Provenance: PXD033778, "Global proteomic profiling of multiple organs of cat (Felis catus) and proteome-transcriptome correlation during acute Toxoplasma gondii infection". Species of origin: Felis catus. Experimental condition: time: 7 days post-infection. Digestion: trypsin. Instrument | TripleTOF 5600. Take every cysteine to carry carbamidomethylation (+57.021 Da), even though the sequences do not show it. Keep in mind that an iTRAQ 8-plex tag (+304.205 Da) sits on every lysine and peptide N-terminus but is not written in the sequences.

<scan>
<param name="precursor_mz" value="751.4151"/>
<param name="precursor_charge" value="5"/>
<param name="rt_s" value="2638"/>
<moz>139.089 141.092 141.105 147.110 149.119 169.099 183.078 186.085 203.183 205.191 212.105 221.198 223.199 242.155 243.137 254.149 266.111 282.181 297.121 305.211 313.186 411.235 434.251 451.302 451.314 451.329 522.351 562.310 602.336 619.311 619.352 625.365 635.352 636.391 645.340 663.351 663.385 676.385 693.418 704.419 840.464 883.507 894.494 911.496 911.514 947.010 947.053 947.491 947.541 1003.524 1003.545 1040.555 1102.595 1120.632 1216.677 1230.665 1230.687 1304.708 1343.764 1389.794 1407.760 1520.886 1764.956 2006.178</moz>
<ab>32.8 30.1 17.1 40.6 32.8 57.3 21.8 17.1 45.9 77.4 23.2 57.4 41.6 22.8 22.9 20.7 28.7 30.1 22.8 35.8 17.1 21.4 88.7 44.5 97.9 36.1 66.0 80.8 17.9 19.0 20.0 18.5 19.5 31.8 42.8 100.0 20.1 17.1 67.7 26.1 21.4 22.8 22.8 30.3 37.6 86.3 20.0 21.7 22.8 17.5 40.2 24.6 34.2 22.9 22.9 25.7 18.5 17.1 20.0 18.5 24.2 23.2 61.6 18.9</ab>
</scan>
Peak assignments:
mz,ion
451.314,y1 +K
522.351,y2 +A
636.391,y3 +N
693.418,y4 +G
840.464,y5 +F
911.514,y6 +A
1040.555,y7 +E
434.251,b1 +E
562.310,b2 +Q
663.351,b3 +T
625.365,b6(2+) +PGK
1520.886,b9 +GTL
1764.956,b11 +ED
947.010,b12(2+) +Q
1003.545,b13(2+) +I
1216.677,b17(2+)
676.385,y4-NH3
894.494,y6-NH3
1304.708,y10-NH3
645.340,b3-H2O
1389.794,b8-H2O
635.352,a3
186.085,internal AN
282.181,internal PAL
313.186,internal IQA
305.211,whole tag
First choice: EQTPGKGTLEDQIIQANPALEAFGNAK 99%
Calculated monoisotopic mass: 3752.0513 Da
Error: -3.2 ppm
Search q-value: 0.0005
Order taken from the database: P4-K6, G7-L9, E10-D11, I14-N17, P18-L20